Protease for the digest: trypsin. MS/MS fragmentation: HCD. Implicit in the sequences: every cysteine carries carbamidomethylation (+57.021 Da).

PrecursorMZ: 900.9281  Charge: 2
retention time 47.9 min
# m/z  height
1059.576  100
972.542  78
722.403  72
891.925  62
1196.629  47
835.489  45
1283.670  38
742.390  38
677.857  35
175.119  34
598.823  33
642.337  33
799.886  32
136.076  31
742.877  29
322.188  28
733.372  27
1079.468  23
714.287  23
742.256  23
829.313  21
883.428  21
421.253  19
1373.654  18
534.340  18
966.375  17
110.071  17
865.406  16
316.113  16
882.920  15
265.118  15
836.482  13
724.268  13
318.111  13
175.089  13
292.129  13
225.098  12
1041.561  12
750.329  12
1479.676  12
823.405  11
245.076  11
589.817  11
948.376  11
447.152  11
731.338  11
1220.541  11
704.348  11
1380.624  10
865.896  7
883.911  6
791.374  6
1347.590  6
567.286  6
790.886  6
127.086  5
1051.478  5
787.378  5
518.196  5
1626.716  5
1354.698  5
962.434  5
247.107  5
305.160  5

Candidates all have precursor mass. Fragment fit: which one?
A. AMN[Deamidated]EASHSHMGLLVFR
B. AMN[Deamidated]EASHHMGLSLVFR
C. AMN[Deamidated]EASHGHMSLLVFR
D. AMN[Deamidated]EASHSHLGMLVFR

Option: D; peptide: AMN[Deamidated]EASHSHLGMLVFR. b and y ions with a match: 24 for A, 20 for B, 20 for C and 26 for D.

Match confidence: 0.99
What each peak is: 175.119 [y_1 +R]; 322.188 [y_2 +F]; 421.253 [y_3 +V]; 534.340 [y_4 +L]; 722.403 [y_6 +GM]; 835.489 [y_7 +L]; 972.542 [y_8 +H]; 1059.576 [y_9 +S]; 1196.629 [y_10 +H]; 598.823 [y_10^2+]; 1283.670 [y_11 +S]; 642.337 [y_11^2+]; 1354.698 [y_12 +A]; 677.857 [y_12^2+]; 742.390 [y_13^2+ +E]; 799.886 [y_14^2+ +N[Deamidated]]; 865.406 [y_15^2+ +M]; 318.111 [b_3 +AMN[Deamidated]]; 447.152 [b_4 +E]; 518.196 [b_5 +A]; 829.313 [b_8 +SHS]; 966.375 [b_9 +H]; 1079.468 [b_10 +L]; 1380.624 [b_13 +GML]; 1479.676 [b_14 +V]; 1626.716 [b_15 +F]; 305.160 [y_2-NH3]; 1041.561 [y_9-H2O]; 589.817 [y_10-H2O^2+]; 733.372 [y_13-H2O^2+]; 790.886 [y_14-H2O^2+]; 791.374 [y_14-NH3^2+]; 724.268 [b_7-H2O]; 948.376 [b_9-H2O]; 731.338 [b_14-H2O^2+]; 175.089 [a_2]; 891.925 [prec-H2O^2+]; 225.098 [internal SH]; 245.076 [internal N[Deamidated]E]; 316.113 [internal N[Deamidated]EA]; 110.071 [H immonium]